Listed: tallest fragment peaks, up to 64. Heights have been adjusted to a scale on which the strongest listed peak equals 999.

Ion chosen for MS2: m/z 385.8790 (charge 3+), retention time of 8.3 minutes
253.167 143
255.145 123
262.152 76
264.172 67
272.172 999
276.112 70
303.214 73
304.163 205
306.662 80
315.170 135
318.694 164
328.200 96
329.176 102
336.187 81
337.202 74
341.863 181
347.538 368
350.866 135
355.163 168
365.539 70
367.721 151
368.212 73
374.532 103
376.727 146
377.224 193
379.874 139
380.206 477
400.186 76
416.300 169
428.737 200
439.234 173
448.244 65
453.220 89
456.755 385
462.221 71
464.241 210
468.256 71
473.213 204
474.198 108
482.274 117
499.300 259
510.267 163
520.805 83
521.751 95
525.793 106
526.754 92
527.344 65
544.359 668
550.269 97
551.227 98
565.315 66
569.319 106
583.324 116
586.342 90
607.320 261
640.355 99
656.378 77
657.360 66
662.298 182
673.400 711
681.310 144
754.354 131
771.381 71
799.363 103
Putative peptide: DKRQENLPR (prob. 99%)
Formula: C47H82N18O16
Monoisotopic mass: 1154.6156 Da
Precursor mass error: -0.4 ppm
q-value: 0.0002
Measured neutral mass: 1154.615 Da
Order taken from the database: R3-E5, P8-R9
Assigned peaks: y2 = 272.172; y4 = 499.300; y7^2 = 456.755; y8^2 = 520.805; y8^3 = 347.538; b5^2 = 329.176; b6 = 771.381; y2-NH3 = 255.145; y4-NH3 = 482.274; y7-NH3^2 = 448.244; b6-NH3 = 754.354; precursor-H2O^3 = 379.874; precursor-NH3^3 = 380.206

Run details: Sample species: Myxococcus xanthus. Experimental condition: material: cells; treatment: biotin 100 µM and cephalexin 35 µg/ml; time: 4 h; medium: 1% CTT liquid medium; extract: streptavidin enrichment of biotinylated proteins, on-bead tryptic digest. Peptides were generated by digestion with trypsin. The instrument in this experiment was Orbitrap Exploris 480; ions were fragmented by HCD.